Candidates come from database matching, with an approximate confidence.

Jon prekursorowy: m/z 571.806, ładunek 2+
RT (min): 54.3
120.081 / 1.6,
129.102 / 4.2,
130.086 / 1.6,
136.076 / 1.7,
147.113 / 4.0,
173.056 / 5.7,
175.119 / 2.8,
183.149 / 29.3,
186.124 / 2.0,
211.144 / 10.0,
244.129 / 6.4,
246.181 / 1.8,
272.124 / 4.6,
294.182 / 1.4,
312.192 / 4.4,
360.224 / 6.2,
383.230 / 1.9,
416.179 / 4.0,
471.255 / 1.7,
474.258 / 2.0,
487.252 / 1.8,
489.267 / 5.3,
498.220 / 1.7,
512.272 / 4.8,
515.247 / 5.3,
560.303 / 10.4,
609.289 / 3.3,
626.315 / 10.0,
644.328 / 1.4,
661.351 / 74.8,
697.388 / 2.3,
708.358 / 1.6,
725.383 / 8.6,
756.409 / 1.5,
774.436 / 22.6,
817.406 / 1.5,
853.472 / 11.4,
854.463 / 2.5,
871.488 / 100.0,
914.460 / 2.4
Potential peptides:
  DGVPITAENVK: high, 99%
Bonds covered: 9 of 10 | Protein match: 6-phosphofructokinase (g.34514, A0A1B6FBX2) | Neutral mass: 1141.597 Da | Order not shown by the fragments: D1-G2
Annotation:
871.49: y8
661.35: y6
183.15: PI-CO internal
774.44: y7
853.47: y8-H2O
560.30: y5
211.14: PI internal
626.32: PITAEN internal
244.13: a3
360.22: y3
173.06: b2
489.27: y4
512.27: PITAE internal
272.12: b3
312.19: PIT internal
129.10: y1-H2O
147.11: y1
416.18: TAEN internal
854.46: y8-NH3
383.23: PITA internal
246.18: y2
471.26: y4-H2O
130.09: y1-NH3
294.18: PIT-H2O internal
644.33: y6-NH3

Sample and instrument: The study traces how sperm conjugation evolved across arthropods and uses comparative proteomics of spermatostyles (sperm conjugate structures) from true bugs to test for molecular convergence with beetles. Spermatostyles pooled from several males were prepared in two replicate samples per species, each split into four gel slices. Recorded for this sample: organism: Cuerna striata; material: spermatostyles (pooled from several males); extract: SDS-PAGE gel slice, in-gel tryptic digest; fraction: gel slice 2. The protease used was trypsin. Spectrometer: Orbitrap Fusion Lumos.